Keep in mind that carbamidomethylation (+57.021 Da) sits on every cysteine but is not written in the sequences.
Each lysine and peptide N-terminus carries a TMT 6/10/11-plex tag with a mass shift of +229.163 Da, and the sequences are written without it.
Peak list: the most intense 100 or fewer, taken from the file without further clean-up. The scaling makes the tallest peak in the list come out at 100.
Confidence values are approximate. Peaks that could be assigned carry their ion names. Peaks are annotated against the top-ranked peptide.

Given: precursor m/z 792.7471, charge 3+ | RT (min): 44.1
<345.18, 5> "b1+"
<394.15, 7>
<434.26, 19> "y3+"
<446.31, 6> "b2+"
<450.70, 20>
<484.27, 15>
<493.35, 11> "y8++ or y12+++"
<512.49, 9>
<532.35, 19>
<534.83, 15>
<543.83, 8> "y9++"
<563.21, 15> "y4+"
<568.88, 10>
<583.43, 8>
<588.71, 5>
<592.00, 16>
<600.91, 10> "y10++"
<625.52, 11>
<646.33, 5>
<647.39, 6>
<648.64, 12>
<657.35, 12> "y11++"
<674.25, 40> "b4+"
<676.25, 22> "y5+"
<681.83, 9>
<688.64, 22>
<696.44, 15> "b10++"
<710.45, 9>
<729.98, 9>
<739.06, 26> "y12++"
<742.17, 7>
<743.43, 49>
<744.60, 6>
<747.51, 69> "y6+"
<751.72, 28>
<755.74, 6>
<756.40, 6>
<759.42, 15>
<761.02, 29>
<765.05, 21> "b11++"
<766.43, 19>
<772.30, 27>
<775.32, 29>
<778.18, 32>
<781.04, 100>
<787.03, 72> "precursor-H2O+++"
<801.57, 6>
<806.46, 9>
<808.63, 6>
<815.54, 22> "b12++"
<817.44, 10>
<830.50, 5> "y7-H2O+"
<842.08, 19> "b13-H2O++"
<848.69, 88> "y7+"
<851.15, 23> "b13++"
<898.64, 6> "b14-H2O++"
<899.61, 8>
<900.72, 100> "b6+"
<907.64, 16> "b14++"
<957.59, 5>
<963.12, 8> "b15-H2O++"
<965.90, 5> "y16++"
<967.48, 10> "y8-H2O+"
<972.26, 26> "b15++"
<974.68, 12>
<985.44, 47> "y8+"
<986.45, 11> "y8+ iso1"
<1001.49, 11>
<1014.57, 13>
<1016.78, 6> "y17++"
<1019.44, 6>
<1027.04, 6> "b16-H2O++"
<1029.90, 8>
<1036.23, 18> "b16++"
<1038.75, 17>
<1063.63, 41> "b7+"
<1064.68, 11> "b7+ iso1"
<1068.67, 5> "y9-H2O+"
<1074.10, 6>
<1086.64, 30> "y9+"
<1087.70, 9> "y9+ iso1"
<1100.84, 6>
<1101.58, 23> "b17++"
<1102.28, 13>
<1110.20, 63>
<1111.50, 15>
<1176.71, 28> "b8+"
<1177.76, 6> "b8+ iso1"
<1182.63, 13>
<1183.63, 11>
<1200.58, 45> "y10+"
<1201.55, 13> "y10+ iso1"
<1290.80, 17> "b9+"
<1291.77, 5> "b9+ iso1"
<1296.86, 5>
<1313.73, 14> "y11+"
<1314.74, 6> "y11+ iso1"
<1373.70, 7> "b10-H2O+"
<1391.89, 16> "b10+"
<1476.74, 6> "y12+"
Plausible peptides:
- DTPMLLYLNTHTALEQMR - confident
Modified residues: only the fixed ones
Precursor mass error: +0.6 ppm
Explained intensity: 57%
Bond coverage: 15 of 17
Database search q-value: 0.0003
Residues whose order the peaks leave open: P3-M4

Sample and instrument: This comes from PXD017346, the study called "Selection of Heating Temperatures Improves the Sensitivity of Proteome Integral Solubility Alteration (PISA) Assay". The sample is from Homo sapiens. Experimental condition: material: cell line lysate. The digest was prepared with trypsin. Fragmentation by CID; spectra measured on Orbitrap Fusion. Fragment m/z values are accurate only to about 0.5.